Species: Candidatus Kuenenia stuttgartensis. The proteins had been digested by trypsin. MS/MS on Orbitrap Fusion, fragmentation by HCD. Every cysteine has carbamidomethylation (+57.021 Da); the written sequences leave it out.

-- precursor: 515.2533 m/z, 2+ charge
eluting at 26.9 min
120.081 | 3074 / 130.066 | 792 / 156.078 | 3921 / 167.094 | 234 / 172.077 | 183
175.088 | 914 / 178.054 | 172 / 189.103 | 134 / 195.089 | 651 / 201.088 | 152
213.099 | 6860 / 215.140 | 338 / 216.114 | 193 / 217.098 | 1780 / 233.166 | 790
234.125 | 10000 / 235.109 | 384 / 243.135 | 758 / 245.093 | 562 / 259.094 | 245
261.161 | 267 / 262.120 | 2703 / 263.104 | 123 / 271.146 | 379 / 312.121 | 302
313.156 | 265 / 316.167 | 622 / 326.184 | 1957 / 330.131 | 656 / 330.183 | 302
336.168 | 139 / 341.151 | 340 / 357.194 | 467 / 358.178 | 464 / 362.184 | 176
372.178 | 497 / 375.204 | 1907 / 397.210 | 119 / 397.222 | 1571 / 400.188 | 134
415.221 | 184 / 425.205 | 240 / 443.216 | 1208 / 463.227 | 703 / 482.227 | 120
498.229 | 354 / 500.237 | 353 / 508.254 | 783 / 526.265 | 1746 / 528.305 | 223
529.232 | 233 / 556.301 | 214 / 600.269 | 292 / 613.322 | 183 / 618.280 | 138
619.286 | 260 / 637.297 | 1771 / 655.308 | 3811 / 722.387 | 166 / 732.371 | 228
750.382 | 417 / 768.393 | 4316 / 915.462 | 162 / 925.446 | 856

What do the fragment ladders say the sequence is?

Given a precursor m/z of 515.2533 and a charge of 2+, the neutral mass equals 1028.492 Da.

y series, read from the C-terminus, beginning at water plus a proton (19.018):
y1 156.078: +137.060 = H
y2 213.099: +57.021 = G
y3 326.184: +113.085 = L/I
y4 397.222: +71.038 = A
y5 526.265: +129.043 = E
y6 655.308: +129.043 = E
y7 768.393: +113.085 = L/I
y8 915.462: +147.069 = F
Whole peptide (MH+) minus the last y ion: 114.04 = N

We read the b series from the N-terminus, starting from a proton (1.007):
b2 262.120: +261.113 = perhaps F + N (order unknown)
b3 375.204: +113.084 = L/I

For the matched peptide, NFLEEAIGH, the calculated mass is 1028.493 Da. The mass differences alone cannot distinguish L from I.

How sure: high
Peak annotations:
y1 156.078
y2 213.099
y3 326.184
y4 397.222
y5 526.265
y6 655.308
y7 768.393
y8 915.462
b2 262.120
b3 375.204
y2-H2O 195.089
y5-H2O 508.254
y6-H2O 637.297
y7-H2O 750.382
b2-NH3 245.093
b3-H2O 357.194
b3-NH3 358.178
a2 234.125
int(EA) 201.088
int(LE-CO) 215.140
int(FL-CO) 233.166
int(LE) 243.135
int(EE) 259.094
int(FL) 261.161
int(EEA-H2O) 312.121
int(EEA) 330.131
int(LEE) 372.178
int(LEEA) 443.216
immonium F 120.081